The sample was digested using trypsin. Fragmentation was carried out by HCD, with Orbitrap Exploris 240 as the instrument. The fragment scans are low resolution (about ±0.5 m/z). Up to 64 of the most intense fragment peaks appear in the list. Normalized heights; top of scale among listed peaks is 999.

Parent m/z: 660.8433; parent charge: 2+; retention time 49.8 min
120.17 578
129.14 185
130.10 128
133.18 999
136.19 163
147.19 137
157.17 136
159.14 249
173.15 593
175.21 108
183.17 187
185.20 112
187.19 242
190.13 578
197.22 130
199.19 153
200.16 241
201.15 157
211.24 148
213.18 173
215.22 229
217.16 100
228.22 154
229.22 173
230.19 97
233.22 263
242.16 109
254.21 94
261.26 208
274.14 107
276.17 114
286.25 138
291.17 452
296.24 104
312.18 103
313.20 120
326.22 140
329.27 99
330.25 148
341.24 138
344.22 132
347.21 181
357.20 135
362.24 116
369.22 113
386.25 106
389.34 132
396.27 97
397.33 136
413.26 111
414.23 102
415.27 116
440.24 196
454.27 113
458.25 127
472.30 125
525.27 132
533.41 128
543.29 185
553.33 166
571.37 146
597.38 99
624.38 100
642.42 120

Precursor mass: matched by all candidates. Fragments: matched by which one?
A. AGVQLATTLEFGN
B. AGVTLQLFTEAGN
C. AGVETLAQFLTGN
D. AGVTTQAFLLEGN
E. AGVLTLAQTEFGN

C, i.e. AGVETLAQFLTGN. Number of matched b and y ions: 4 for A, 6 for B, 9 for C, 5 for D and 5 for E.

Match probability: 0.99
Ions assigned: 120.17 is immonium F, 129.14 is b2, 133.18 is y1, 173.15 is y2-17, 190.13 is y2, 200.16 is a3, 228.22 is b3, 274.14 is y3-17, 291.17 is y3, 329.27 is a4, 357.20 is b4, 386.25 is y4-18, 440.24 is b5-18, 458.25 is b5, 553.33 is b6-18, 571.37 is b6, 624.38 is b7-18, 642.42 is b7